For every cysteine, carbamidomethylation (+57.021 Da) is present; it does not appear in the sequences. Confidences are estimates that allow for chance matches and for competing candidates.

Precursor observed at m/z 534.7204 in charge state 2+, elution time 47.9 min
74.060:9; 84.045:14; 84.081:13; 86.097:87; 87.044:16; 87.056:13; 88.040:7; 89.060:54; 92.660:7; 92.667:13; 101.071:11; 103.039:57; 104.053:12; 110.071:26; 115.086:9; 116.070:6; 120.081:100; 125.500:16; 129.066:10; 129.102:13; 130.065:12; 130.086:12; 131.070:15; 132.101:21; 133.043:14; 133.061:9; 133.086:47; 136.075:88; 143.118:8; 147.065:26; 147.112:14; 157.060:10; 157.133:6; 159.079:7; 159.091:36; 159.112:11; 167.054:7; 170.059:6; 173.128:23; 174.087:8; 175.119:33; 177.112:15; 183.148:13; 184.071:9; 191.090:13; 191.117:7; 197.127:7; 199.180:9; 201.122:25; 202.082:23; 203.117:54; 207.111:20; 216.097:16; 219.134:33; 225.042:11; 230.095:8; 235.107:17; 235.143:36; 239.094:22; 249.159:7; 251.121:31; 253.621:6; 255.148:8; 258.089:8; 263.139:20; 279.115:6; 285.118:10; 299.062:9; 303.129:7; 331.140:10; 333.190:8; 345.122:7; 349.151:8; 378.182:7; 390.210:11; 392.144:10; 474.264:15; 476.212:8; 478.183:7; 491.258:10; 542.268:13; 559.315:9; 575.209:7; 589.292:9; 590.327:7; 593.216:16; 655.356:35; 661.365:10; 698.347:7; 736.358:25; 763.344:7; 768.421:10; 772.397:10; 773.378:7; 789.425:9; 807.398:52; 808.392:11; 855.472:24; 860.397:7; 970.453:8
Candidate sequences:
  NSFEDPCSL (0.70)
Observed mass: 1067.426 Da
Annotated peaks:
mz,ion
132.101,y1
219.134,y2
476.212,y4
202.082,b2
349.151,b3
593.216,b5
201.122,y2-H2O
184.071,b2-H2O
331.140,b3-H2O
575.209,b5-H2O
87.056,a1
174.087,a2
345.122,int PCS
392.144,int FED
84.045,imm. E-H2O
86.097,imm. L/I
88.040,imm. D
120.081,imm. F
133.043,imm. C(cam)

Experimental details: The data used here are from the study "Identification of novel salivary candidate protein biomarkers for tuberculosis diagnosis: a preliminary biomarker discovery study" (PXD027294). The sample was prepared from Homo sapiens. Sample details: material: saliva. The digesting enzyme was trypsin. Tandem mass spectra were obtained on Q Exactive by means of HCD fragmentation.